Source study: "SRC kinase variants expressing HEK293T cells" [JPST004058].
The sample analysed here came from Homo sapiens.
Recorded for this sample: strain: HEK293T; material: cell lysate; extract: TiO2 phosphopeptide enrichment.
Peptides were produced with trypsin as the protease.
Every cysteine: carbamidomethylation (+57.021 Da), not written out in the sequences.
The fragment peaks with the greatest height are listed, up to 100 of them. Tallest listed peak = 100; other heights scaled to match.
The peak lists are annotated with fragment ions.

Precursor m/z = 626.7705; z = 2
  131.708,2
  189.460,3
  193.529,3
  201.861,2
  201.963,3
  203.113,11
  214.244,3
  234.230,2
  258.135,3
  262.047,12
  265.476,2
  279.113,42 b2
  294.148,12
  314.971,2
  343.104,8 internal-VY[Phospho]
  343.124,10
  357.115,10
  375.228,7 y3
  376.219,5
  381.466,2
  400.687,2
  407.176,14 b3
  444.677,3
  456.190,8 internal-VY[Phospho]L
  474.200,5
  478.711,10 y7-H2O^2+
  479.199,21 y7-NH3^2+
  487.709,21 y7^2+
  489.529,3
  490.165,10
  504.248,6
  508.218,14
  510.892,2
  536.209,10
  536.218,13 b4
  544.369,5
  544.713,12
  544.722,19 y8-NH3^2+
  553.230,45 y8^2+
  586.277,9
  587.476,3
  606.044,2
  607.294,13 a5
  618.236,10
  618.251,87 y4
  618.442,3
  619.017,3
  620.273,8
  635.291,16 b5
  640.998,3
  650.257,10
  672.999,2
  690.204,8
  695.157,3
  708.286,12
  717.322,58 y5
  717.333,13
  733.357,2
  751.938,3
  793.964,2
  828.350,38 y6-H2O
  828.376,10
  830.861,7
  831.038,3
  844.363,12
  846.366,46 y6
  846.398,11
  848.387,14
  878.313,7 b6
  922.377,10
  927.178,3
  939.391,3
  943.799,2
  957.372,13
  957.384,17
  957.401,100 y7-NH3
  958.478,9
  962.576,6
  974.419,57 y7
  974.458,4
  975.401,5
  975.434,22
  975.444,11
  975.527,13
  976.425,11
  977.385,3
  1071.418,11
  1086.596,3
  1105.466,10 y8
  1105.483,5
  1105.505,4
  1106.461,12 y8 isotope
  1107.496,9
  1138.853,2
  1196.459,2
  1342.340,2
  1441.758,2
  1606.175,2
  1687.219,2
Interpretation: FMQEVY[Phospho]LDK (prob. 0.99)
Modifications: phosphorylation on Y6
Formula: C54H82N11O19PS
Calculated monoisotopic mass: 1251.5247 Da
Mass error: +1.4 ppm
Cleavages seen: 6 of 8
Protein match: Guanine nucleotide-binding protein-like 3-like protein (GNL3L, Q9NVN8)
Organism: Homo sapiens
Residues whose order the peaks leave open: L7-K9